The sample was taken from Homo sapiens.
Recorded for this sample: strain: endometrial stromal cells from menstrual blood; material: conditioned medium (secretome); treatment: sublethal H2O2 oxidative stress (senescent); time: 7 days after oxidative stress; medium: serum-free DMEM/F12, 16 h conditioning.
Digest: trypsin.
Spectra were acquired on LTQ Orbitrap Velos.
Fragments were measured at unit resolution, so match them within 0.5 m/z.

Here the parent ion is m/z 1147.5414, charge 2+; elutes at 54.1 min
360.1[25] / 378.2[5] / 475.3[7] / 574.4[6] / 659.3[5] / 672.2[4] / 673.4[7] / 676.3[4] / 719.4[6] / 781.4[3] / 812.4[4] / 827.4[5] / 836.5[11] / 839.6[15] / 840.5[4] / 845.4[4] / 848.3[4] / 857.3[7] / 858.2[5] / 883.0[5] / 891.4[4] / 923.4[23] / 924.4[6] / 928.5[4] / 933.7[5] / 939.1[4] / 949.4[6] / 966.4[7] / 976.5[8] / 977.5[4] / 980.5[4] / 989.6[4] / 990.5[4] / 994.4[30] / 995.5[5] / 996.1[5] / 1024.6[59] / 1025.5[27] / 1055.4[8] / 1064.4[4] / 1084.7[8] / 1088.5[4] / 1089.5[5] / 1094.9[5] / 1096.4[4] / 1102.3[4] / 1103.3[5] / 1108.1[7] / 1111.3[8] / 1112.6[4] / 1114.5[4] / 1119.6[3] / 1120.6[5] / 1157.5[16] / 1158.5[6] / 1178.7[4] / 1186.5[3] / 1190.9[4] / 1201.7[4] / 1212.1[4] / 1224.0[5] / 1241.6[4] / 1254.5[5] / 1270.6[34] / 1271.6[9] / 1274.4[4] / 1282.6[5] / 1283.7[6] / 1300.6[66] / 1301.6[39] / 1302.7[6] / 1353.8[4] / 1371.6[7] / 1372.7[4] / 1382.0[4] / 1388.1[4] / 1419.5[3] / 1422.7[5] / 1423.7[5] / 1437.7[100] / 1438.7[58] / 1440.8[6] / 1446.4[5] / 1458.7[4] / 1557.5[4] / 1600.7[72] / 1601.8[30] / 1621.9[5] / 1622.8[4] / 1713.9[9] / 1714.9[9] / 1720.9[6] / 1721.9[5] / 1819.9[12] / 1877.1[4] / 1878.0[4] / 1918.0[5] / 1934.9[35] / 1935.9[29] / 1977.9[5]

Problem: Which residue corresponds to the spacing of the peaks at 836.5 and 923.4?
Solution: The two peaks differ by 86.9; this matches serine (S), residue mass 87.0.

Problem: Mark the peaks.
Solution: 360.1 -> y3+; 475.3 -> y4+; 574.4 -> y5+; 673.4 -> y6+; 676.3 -> b6-H2O+; 719.4 -> y12++; 836.5 -> y7+; 857.3 -> b7+; 858.2 -> b7+ 13C; 923.4 -> y8+; 924.4 -> y8+ 13C; 939.1 -> y15++; 966.4 -> a8+; 976.5 -> b8-H2O+; 989.6 -> y16++; 994.4 -> b8+; 995.5 -> b8+ 13C; 1024.6 -> y9+; 1025.5 -> y9+ 13C; 1055.4 -> y17++; 1119.6 -> y10-H2O+; 1120.6 -> y10-NH3+; 1157.5 -> b9+; 1158.5 -> b9+ 13C; 1270.6 -> b10+; 1271.6 -> b10+ 13C; 1282.6 -> y11-H2O+; 1300.6 -> y11+; 1301.6 -> y11+ 13C; 1371.6 -> b11+; 1372.7 -> b11+ 13C; 1437.7 -> y12+; 1438.7 -> y12+ 13C; 1458.7 -> b12+; 1600.7 -> y13+; 1601.8 -> y13+ 13C; 1713.9 -> y14+; 1714.9 -> y14+ 13C; 1720.9 -> b14+; 1721.9 -> b14+ 13C; 1819.9 -> b15+; 1934.9 -> b16+; 1935.9 -> b16+ 13C; 1977.9 -> y16+

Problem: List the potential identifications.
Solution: GQMTYLYHYITSYVVDGQR
Confidence: 90%
Close rivals: none close

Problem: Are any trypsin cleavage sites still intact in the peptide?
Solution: Missed sites: 0.

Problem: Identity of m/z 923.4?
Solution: What appears at m/z 923.4 is y8+, namely the last 8 residues (SYVVDGQR), charge 1+.